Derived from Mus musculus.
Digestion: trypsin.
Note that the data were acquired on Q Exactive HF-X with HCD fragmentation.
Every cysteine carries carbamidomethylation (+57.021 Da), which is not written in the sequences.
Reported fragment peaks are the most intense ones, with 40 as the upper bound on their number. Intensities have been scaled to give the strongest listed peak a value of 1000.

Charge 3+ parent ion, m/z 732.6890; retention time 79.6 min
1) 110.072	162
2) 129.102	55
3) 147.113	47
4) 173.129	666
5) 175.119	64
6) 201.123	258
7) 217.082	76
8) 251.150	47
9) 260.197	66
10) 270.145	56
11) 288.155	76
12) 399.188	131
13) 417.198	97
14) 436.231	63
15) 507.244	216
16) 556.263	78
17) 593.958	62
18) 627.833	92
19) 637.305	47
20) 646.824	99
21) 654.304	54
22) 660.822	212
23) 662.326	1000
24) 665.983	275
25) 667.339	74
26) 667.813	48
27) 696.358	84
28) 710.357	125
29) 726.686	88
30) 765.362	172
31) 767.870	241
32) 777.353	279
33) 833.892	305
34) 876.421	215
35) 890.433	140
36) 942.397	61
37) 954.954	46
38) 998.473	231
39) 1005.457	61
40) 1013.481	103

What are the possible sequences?
  SLSELHCDKLHVDPENFR 0.99

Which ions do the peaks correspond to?
175.119 y1, 436.231 y3, 662.326 y5, 777.353 y6, 876.421 y7, 1013.481 y8, 507.244 y8^2, 627.833 y10^2, 765.362 y12^2, 833.892 y13^2, 890.433 y14^2, 954.954 y15^2, 998.473 y16^2, 665.983 y16^3, 201.123 b2, 288.155 b3, 417.198 b4, 667.339 b6, 942.397 b8, 660.822 b11^2, 710.357 b12^2, 767.870 b13^2, 270.145 b3-18, 399.188 b4-18, 173.129 a2, 726.686 parent-18^3, 217.082 internal SE, 251.150 internal LH, 110.072 immonium H